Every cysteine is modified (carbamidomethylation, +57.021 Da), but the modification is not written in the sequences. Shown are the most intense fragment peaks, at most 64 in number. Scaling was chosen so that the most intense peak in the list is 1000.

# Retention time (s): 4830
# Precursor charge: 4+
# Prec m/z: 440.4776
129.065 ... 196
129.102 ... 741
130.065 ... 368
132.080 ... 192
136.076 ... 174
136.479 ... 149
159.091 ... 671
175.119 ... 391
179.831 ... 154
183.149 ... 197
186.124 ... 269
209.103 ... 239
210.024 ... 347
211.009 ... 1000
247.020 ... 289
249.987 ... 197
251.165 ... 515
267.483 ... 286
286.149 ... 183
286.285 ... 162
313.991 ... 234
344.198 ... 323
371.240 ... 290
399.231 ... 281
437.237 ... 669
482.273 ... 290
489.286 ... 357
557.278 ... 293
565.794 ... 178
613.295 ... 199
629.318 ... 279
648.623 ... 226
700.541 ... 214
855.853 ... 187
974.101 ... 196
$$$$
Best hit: REITEQEWADAVRR
Conf.: 99%
Mods: none
Precursor error: +0.2 ppm
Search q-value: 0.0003
Residues the ladder does not order: R1-E2, T4-E5, Q6-E7, A9-D10, A11-R13
Identified fragments: 159.091 (immonium W), 175.119 (y1+), 251.165 (y4++), 286.149 (b2+), 344.198 (y6++), 371.240 (a3+), 399.231 (b3+), 437.237 (y7++), 482.273 (b4-H2O+), 557.278 (y9-NH3++), 565.794 (y9++), 629.318 (b5+)

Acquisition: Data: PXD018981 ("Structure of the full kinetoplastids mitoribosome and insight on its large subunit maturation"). The study's record names Leishmania tarentolae and Trypanosoma cruzi cruzi. Proteolysis was carried out with trypsin. The measurements were made on Q Exactive.